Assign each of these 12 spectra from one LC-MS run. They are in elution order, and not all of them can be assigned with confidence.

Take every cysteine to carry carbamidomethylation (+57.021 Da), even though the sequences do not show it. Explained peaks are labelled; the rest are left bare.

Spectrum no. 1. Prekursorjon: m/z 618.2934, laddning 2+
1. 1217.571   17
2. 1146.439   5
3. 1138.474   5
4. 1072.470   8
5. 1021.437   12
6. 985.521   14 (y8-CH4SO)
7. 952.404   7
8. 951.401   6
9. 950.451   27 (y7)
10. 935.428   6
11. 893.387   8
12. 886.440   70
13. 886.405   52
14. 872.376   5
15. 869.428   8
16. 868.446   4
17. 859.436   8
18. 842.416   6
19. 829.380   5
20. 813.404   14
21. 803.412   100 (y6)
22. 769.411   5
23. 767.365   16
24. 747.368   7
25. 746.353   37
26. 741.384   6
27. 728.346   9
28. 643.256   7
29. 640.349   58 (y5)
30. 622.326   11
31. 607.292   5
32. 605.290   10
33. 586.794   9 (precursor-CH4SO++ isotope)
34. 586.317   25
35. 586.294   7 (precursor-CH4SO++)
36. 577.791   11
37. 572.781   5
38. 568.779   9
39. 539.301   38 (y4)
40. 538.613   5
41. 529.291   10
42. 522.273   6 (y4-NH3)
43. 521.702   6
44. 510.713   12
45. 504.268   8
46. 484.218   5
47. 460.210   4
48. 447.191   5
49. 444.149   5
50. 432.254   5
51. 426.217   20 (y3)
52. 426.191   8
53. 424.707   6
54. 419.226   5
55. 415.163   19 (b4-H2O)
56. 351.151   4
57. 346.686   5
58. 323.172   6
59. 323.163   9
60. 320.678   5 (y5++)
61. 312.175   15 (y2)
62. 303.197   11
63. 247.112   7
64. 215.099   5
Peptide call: EGVM(ox)YTINHR
Conf.: 99%
Mods: oxidation on M4
Calculated mass: 1234.5765 Da
Explained intensity: 37%

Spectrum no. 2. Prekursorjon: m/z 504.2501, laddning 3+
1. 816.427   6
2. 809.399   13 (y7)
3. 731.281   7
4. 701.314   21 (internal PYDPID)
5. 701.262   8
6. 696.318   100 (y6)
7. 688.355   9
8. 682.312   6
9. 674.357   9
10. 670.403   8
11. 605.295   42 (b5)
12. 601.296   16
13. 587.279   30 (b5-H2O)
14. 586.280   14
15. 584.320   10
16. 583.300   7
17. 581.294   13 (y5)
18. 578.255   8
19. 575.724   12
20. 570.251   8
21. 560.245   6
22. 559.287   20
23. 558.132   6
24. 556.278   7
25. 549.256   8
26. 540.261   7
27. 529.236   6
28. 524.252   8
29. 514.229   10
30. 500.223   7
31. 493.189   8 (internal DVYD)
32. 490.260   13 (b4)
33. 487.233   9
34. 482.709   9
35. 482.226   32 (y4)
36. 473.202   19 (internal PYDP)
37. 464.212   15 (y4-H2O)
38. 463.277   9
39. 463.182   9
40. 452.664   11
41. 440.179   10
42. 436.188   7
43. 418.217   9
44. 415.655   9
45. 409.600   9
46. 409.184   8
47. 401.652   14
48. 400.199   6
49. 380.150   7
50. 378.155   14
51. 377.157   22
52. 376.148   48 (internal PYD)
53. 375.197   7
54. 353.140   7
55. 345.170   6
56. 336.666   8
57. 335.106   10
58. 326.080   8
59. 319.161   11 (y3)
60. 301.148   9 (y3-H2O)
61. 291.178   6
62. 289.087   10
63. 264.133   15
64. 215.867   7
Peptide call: TKPYDPIDVYDGK
Conf.: 99%
Mods: none
Calculated mass: 1509.7351 Da
Explained intensity: 45%
From protein: Vitellogenin (LOC115192166, A0A674F6W7)

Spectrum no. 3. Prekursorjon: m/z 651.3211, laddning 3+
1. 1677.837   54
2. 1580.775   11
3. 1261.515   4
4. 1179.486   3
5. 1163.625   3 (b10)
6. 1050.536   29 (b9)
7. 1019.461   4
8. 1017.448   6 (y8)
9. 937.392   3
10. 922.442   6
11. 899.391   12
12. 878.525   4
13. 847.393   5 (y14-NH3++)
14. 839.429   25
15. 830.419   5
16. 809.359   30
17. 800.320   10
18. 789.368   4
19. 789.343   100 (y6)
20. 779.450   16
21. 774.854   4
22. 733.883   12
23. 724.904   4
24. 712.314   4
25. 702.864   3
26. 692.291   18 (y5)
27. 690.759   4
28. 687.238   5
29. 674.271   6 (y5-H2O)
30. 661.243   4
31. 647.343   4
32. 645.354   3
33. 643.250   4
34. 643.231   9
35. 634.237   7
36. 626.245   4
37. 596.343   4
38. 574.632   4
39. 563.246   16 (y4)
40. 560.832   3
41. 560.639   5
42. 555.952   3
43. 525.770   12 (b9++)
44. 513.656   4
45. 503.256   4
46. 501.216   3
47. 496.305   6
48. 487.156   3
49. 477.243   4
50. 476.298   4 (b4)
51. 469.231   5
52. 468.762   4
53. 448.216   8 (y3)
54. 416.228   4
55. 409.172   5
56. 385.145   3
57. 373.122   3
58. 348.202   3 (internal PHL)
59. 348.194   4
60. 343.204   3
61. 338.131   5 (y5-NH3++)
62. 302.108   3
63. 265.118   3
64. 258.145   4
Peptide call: LKPHLMSQDIPEDWDK
Conf.: 90%
Mods: none
Calculated mass: 1950.9509 Da
Explained intensity: 38%

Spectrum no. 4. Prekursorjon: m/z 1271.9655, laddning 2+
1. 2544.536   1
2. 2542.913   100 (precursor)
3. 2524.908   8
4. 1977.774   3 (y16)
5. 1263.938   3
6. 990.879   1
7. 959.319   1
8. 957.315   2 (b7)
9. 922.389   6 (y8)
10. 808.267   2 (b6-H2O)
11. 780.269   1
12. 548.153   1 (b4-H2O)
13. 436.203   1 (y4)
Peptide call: ECM(ox)EPYMDLCM(ox)EPCTQDSSK
Conf.: 60%

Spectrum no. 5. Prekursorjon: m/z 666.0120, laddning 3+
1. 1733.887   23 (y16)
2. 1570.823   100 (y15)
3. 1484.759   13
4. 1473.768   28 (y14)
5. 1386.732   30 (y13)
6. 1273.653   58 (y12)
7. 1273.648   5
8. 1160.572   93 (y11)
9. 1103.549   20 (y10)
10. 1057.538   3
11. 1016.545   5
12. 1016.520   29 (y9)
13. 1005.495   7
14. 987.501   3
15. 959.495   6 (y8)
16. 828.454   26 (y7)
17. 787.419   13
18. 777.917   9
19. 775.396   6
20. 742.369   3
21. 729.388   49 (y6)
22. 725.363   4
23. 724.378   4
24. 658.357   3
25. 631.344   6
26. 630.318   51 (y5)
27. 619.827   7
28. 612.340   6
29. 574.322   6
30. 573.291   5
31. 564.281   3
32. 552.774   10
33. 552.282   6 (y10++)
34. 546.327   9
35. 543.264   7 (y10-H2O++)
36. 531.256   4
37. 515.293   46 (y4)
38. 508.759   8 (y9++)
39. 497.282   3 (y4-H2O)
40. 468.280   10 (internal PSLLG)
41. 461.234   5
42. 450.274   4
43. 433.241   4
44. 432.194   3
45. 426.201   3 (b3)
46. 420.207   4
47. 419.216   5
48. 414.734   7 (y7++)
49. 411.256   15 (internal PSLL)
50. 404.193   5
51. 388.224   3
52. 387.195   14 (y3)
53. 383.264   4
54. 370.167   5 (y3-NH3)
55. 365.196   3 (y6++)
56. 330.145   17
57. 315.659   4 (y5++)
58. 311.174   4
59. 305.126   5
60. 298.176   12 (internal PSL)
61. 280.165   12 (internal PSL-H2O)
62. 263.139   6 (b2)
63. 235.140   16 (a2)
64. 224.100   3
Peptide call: YVYPSLLGSGMVVDKPDR
Conf.: 99%
Mods: none
Calculated mass: 1995.0135 Da
Explained intensity: 77%
From protein: Biotinidase (LOC115173883, A0A674CIU0)

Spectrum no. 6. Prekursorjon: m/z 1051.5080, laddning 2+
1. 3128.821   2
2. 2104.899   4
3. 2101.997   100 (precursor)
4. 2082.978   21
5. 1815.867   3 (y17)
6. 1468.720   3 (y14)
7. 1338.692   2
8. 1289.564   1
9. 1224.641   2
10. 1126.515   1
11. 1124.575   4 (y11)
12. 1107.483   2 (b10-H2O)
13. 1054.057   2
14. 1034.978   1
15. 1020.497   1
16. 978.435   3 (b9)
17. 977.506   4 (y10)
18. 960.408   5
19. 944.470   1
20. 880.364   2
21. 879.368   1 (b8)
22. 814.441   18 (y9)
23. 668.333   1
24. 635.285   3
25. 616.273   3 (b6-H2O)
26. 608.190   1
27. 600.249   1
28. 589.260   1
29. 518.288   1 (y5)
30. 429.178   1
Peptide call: QSAM(ox)SIMNVFYPAGASGLNK
Conf.: 90%
Mods: oxidation on M4
Calculated mass: 2100.9972 Da
Explained intensity: 73%
From protein: Carboxylic ester hydrolase (ces3, A0A673Z413)

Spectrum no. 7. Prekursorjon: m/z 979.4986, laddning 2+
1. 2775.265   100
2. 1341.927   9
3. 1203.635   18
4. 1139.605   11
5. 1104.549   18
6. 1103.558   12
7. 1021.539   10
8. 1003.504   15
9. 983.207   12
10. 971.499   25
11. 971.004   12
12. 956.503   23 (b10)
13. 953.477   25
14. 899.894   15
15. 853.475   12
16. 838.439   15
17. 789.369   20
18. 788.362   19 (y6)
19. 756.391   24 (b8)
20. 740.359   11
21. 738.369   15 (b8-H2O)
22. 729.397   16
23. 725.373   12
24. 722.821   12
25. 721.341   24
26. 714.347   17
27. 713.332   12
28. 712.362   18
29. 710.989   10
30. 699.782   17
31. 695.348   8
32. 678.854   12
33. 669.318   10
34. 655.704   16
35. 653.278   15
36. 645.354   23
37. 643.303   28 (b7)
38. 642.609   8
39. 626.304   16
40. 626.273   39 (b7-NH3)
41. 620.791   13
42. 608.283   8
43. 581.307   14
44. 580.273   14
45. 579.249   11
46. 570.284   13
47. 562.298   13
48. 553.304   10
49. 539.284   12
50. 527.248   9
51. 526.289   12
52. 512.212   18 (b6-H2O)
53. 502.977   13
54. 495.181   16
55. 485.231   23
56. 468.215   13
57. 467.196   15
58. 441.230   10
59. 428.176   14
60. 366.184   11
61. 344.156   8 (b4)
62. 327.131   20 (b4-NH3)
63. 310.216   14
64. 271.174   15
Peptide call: GTGQGELLVTTLYYAM(ox)PK
Conf.: 90%
Mods: oxidation on M16
Calculated mass: 1956.9867 Da
Explained intensity: 18%
From protein: Complement C3 (LOC115208541, A0A674BNZ7)

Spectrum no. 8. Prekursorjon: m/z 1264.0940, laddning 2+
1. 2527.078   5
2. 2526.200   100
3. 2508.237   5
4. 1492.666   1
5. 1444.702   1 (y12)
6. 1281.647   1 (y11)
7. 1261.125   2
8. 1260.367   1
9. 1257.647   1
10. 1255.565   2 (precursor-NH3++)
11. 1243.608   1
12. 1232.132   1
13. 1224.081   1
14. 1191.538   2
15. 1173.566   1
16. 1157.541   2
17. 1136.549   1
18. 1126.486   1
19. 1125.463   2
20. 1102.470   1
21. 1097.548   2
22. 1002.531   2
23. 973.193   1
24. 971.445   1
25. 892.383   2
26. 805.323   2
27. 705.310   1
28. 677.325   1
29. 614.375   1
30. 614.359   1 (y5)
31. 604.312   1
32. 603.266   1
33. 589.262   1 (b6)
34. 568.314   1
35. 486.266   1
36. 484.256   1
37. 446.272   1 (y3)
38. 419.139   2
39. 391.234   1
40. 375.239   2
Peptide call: SPGSIM(ox)EAFFYSTTSYQPAWLK
Conf.: 60%

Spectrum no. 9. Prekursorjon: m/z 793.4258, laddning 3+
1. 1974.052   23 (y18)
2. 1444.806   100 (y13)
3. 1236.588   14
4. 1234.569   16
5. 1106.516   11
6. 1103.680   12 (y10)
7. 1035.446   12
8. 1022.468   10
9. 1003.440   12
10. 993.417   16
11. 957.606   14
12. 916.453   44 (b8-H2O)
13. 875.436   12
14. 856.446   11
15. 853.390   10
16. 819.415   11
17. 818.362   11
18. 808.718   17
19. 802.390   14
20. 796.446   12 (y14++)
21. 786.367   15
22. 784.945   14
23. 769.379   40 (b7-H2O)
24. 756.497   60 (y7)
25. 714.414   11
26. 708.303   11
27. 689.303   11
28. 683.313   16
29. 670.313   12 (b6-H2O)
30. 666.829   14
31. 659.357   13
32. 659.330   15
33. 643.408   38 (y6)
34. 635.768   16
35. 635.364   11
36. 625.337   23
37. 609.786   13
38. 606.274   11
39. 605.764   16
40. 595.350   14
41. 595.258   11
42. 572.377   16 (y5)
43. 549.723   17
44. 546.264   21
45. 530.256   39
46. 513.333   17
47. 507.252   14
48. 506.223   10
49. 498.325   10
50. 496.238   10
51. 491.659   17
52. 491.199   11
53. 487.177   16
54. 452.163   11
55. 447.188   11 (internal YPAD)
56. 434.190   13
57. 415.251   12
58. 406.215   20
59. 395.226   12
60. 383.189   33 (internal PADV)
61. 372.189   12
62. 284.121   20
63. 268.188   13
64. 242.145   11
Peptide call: QLYPADVFPEDFSILATVKPK
Conf.: 90%
Mods: none
Calculated mass: 2377.2569 Da
Explained intensity: 35%

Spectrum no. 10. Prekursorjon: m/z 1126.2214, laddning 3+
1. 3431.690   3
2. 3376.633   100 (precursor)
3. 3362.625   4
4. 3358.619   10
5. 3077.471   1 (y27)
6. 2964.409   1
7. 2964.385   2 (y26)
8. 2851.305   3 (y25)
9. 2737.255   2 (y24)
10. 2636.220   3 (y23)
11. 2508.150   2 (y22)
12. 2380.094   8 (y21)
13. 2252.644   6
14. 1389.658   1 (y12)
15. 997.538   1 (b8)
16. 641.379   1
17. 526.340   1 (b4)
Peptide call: WLILNTQQPDGIFNEFAPVYHSEMTGNVR
Conf.: 90%
Mods: none
Calculated mass: 3375.6346 Da
Explained intensity: 83%

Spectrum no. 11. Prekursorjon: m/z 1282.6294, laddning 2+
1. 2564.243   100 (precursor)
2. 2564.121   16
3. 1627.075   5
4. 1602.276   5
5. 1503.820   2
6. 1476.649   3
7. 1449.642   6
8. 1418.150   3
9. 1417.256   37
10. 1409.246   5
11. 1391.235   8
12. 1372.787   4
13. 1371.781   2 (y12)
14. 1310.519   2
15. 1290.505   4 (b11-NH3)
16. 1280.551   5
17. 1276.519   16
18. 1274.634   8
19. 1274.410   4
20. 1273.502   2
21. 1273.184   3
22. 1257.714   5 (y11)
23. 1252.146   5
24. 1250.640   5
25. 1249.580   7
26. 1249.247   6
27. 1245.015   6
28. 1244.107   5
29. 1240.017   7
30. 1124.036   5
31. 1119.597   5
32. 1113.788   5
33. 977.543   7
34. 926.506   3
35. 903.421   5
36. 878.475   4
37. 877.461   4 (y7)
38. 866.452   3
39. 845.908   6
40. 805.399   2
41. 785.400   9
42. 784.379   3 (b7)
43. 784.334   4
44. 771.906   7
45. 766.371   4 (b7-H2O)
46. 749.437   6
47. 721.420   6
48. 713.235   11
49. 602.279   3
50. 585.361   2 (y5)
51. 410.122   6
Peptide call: TTYFGTIMM(ox)MNPALVEYPISLR
Conf.: 25%
Also possible: TTYFGTIMMM(ox)NPALVEYPISLR (confidence 15%); TTYFGTIM(ox)MMNPALVEYPISLR (confidence 15%)
These differ only in where the modification sits.

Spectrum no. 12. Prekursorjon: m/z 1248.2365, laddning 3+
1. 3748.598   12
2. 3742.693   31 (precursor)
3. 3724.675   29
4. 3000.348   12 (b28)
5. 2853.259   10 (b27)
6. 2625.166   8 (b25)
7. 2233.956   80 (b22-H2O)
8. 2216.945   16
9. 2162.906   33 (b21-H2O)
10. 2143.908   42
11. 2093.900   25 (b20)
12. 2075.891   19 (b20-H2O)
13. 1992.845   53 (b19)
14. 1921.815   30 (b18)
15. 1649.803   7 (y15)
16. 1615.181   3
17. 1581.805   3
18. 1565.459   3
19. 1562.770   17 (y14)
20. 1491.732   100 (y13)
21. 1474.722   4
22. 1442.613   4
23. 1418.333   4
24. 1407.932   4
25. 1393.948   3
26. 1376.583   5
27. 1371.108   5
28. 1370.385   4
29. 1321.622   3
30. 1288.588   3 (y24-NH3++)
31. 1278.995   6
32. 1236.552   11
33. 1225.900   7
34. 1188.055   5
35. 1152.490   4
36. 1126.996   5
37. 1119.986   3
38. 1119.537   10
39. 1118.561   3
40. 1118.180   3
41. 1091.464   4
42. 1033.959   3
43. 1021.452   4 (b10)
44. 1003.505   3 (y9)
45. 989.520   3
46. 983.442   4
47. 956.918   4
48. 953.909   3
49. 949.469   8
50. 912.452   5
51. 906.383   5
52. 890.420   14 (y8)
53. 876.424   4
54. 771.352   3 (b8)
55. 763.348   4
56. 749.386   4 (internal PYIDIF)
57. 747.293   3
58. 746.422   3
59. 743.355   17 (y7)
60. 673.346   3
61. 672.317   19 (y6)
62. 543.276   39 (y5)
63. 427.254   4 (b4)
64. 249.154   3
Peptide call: ILAEGGDDYSEGDEIDEIATSAPYIDIFAEPSDPK
Conf.: 90%
Mods: none
Calculated mass: 3741.6945 Da
Explained intensity: 67%
From protein: Serpin peptidase inhibitor, clade D (heparin cofactor), member 1 (SERPIND1, A0A674DEX0)

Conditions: Cleaved with trypsin. Run on timsTOF Pro.